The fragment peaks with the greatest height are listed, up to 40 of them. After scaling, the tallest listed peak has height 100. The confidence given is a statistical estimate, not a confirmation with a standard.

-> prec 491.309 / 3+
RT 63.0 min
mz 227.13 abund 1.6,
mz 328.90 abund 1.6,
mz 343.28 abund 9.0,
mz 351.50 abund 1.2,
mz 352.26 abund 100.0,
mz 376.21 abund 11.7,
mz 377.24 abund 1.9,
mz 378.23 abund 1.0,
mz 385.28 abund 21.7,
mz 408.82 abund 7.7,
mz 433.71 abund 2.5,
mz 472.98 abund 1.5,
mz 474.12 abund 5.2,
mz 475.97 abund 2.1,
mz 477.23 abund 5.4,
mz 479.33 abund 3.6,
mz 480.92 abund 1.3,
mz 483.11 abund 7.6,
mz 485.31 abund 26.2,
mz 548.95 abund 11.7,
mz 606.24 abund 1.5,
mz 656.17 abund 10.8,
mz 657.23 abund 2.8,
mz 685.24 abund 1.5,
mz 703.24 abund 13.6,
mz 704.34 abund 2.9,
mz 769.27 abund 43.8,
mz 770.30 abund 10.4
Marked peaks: 376.21 is y1 | 477.23 is y2 | 703.24 is y4 | 352.26 is y4 2+ | 408.82 is y5 2+ | 656.17 is b4 | 769.27 is b5 | 385.28 is b5 2+ | 433.71 is b6 2+ | 548.95 is b8 2+ | 343.28 is y4-H2O 2+ | 485.31 is precursor-H2O 3+ | 377.24 is y1 iso1 | 657.23 is b4 iso1 | 704.34 is y4 iso1 | 770.30 is b5 iso1
Peptide candidates:
  (tmt)-DVVILPETK(tmt) | confident, 99%
Chemical formula: C62[13C]8H120N12[15N]2O19 | Share of listed intensity explained: 90% | Backbone bonds with an ion: 5 of 8 | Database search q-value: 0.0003 | From protein: Microtubule-associated protein 4 (Map4, P27546) | Residues: 487-495 | Taxon: Mus musculus | Observed mass: 1470.905 Da

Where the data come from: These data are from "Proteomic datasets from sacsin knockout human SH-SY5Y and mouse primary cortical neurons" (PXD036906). This sample is of Mus musculus origin. The protease here was trypsin. Spectra were acquired by CID fragmentation. Fragments were measured at unit resolution, so match them within 0.5 m/z.